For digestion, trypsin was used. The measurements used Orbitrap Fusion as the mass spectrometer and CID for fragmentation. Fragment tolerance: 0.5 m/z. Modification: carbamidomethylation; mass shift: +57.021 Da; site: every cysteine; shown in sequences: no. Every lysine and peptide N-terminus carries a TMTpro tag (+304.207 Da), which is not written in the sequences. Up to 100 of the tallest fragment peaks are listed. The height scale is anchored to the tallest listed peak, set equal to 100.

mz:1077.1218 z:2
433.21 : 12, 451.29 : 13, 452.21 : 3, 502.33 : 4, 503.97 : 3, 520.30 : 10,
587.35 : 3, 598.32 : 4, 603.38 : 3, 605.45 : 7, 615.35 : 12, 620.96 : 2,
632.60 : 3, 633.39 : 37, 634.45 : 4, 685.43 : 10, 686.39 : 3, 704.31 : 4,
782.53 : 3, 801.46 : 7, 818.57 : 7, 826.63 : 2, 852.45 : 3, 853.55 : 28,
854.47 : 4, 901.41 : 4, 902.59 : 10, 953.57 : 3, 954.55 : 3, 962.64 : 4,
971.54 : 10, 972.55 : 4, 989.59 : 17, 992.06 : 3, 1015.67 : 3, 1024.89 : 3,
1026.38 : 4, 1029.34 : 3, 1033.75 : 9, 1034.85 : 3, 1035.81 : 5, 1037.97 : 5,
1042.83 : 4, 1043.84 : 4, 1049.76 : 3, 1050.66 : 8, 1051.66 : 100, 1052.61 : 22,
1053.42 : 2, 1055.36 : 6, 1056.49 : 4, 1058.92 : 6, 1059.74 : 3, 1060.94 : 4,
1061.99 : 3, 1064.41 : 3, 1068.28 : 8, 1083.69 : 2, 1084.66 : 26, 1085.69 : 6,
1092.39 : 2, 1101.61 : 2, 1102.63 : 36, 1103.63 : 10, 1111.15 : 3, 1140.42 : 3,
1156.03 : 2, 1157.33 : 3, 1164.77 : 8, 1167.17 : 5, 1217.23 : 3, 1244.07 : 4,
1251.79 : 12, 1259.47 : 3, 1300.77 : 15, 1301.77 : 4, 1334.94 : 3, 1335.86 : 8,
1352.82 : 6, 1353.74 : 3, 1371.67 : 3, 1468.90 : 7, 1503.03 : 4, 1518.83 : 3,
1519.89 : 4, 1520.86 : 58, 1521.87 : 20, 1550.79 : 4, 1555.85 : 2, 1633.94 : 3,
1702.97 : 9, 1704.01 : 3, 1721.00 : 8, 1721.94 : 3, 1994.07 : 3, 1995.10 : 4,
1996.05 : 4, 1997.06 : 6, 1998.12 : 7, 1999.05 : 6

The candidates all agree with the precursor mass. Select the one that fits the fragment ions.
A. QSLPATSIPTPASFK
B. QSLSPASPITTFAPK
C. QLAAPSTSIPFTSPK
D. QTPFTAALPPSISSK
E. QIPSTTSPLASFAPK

A, namely QSLPATSIPTPASFK.

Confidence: 0.99
Fragment matches:
433.21: b1
451.29: y1
452.21: y1 13C
502.33: b2-H2O
520.30: b2
598.32: y2
605.45: a3
615.35: b3-H2O
633.39: b3
634.45: b3 13C
685.43: y3
686.39: y3 13C
801.46: b5
853.55: y5
854.47: y5 13C
902.59: b6
954.55: y6
971.54: b7-H2O
989.59: b7
1051.66: y7
1052.61: y7 13C
1068.28: precursor-H2O²⁺
1084.66: b8-H2O
1102.63: b8
1103.63: b8 13C
1164.77: y8
1251.79: y9
1300.77: b10
1301.77: b10 13C
1335.86: y10-NH3
1352.82: y10
1353.74: y10 13C
1468.90: b12
1520.86: y12
1521.87: y12 13C
1555.85: b13
1633.94: y13
1702.97: b14
1721.00: y14
1721.94: y14 13C